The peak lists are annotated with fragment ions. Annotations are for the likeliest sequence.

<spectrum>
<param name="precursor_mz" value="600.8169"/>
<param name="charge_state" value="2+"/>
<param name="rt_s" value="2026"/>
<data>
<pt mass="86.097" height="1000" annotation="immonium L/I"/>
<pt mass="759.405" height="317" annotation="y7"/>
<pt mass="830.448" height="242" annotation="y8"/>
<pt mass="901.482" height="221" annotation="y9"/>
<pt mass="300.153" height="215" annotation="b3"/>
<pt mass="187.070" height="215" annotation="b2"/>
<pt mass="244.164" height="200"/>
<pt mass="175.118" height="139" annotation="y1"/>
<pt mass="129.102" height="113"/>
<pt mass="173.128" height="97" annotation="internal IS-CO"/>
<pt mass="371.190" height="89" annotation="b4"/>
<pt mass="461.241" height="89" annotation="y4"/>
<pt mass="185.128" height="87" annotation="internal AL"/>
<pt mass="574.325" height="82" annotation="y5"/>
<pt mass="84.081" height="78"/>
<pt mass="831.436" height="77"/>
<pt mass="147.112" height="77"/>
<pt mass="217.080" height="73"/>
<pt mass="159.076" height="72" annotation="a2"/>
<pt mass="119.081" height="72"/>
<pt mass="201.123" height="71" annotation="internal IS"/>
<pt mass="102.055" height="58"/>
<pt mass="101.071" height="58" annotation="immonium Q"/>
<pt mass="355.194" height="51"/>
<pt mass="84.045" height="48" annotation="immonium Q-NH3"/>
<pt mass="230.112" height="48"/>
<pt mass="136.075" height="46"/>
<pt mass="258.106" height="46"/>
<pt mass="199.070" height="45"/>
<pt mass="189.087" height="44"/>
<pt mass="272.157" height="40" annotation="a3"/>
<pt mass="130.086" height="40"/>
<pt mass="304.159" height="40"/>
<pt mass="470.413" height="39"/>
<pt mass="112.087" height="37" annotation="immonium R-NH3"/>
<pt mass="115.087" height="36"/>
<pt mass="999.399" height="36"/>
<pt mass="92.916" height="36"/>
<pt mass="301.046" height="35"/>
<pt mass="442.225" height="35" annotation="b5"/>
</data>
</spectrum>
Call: DALAAGQISQAR
Probability correct: 99%
Other contenders: n/a
Modifications: none; Elemental formula: C49H85N17O18; Calculated monoisotopic mass: 1199.6258 Da; Share of listed intensity explained: 71%; Bonds covered: 7 of 11; Source protein: Cobalamin biosynthesis protein CobD (cobD, A0A0K2GAR1); Residues: 117-128; Neutral mass: 1199.619 Da; Order not shown by the fragments: D1-A2, G6-Q7, S9-A11

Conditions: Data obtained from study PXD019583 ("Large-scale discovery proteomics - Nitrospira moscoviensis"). The sample originates from Nitrospira moscoviensis. Conditions of this sample: run type: fraction series; strain: M-1; genome: NZ_CP011801.1; material: cells; medium: NOB mineral salts medium with nitrite; setting: membrane bioreactor, steady state; extract: soluble protein fraction, high pH reversed-phase fractionated; fraction: high pH fraction 2. Protein cleavage by trypsin. Instrument used: Q Exactive.